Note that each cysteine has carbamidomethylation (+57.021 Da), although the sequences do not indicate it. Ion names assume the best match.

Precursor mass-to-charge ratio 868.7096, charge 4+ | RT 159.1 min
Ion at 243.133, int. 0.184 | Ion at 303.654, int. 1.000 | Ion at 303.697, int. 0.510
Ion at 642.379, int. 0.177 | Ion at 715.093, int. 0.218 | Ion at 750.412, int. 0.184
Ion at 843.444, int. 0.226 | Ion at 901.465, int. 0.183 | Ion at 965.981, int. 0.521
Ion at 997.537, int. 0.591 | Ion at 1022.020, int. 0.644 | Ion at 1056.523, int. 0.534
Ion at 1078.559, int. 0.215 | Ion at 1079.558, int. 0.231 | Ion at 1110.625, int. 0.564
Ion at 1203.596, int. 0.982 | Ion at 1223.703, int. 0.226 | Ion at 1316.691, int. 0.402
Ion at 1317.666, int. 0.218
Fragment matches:
  243.133 int LE
  642.379 b6
  750.412 y12^2
  843.444 y14^2
  997.537 y8
  1022.020 y17^2
  1056.523 b11
  1078.559 y18^2
  1110.625 y9
  1203.596 b12
  1223.703 y10
Leading candidate: KSALELGGNDAFLILEDADFELLKDTIFFAR (90%)
Formula: C160H247N37O49 | Explained intensity: 58% | Bond coverage: 10 of 30 | Source protein: NAD-dependent succinate-semialdehyde dehydrogenase (IGS65_007430, A0AAX1K196) | Taxon: Streptococcus mutans

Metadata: This sample is of Streptococcus mutans serotype C origin. The sample: material: cytoplasmic membrane; medium: Terleckyj defined medium; genotype: wild type. Digestion protease: trypsin. MS/MS acquired on Q Exactive HF.